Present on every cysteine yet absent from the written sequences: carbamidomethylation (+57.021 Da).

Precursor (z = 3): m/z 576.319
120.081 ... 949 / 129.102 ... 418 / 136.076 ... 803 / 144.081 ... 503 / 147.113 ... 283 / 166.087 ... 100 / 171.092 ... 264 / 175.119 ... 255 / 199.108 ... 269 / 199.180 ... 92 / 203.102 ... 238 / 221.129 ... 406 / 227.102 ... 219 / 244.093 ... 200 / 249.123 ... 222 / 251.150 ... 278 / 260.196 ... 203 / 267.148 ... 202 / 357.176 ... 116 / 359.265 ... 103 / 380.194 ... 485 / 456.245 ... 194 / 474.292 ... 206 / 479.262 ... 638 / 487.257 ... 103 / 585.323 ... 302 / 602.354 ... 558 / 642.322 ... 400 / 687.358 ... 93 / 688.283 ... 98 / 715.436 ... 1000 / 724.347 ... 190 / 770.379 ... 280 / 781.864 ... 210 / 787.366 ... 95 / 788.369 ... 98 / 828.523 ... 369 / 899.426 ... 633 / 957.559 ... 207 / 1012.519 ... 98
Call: IHEVYQELIQDVLK (0.99)
PTMs: none; Explained intensity: 63%; Protein match: Differentially expressed in FDCP 6 homolog (DEF6, Q9H4E7); Residues: 206-219; Taxon: Homo sapiens; Order taken from the database: I1-H2
Peak identities: 129.102 y1-H2O, 136.076 immonium Y, 147.113 y1, 244.093 int. QD, 251.150 b2, 260.196 y2, 357.176 int. IQD, 359.265 y3, 380.194 b3, 456.245 int. IQDV, 474.292 y4, 479.262 b4, 585.323 y5-NH3, 602.354 y5, 642.322 b5, 715.436 y6, 770.379 b6, 828.523 y7, 899.426 b7, 957.559 y8, 1012.519 b8

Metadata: Sample organism: Homo sapiens. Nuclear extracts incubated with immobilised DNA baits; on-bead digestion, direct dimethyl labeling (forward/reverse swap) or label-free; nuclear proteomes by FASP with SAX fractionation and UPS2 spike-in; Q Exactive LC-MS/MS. The sample: material: peripheral blood mononuclear cell nuclear extract; treatment: none (nuclear proteome); extract: nuclear extract, FASP digest; method: label-free, UPS2 spike-in. Note that fragmentation was by HCD.